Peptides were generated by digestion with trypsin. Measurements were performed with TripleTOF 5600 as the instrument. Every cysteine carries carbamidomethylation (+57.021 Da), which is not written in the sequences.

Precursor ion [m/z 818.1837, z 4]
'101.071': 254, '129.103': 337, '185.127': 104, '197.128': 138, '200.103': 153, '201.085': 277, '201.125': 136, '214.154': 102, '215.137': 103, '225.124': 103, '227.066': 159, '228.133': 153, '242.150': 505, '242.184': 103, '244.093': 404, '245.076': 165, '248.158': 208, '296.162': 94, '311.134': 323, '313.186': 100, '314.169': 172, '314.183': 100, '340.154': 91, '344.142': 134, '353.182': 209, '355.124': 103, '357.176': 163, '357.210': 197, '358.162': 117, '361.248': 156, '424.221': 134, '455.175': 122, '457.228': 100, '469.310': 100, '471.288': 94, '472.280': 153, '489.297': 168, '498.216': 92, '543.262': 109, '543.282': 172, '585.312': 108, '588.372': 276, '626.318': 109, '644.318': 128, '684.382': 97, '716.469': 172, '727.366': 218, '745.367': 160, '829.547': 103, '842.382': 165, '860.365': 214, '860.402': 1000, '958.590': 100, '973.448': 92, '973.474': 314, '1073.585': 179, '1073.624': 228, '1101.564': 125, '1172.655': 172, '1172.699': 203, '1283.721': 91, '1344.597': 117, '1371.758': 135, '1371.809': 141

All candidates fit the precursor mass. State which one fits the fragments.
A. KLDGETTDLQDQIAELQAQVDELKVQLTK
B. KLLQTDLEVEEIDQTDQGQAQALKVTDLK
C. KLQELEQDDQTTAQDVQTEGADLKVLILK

Candidate A: KLDGETTDLQDQIAELQAQVDELKVQLTK.

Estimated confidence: 99%
Ions assigned: imm. Q at 101.071, y1-H2O at 129.103, IA internal at 185.127, LT-H2O internal at 197.128, QA internal at 200.103, AE internal at 201.085, LQ-CO internal at 214.154, LT internal at 215.137, DE-H2O internal at 227.066, QV internal at 228.133, LQ internal at 242.150, b2 at 242.184, QD internal at 244.093, DE internal at 245.076, y2 at 248.158, IAE-H2O internal at 296.162, QIA internal at 313.186, IAE internal at 314.169, VDE internal at 344.142, DLQ internal at 357.176, b3 at 357.210, DEL internal at 358.162, y3 at 361.248, VDEL internal at 457.228, LKVQ internal at 469.310, y4-H2O at 471.288, y4-NH3 at 472.280, y4 at 489.297, b5 at 543.282, y5 at 588.372, b6-H2O at 626.318, b6 at 644.318, y6 at 716.469, b7-H2O at 727.366, b7 at 745.367, y7 at 829.547, b8-H2O at 842.382, b8 at 860.402, y8 at 958.590, b9 at 973.474, y9 at 1073.624, b10 at 1101.564, y10 at 1172.699, y11-NH3 at 1283.721, y12 at 1371.809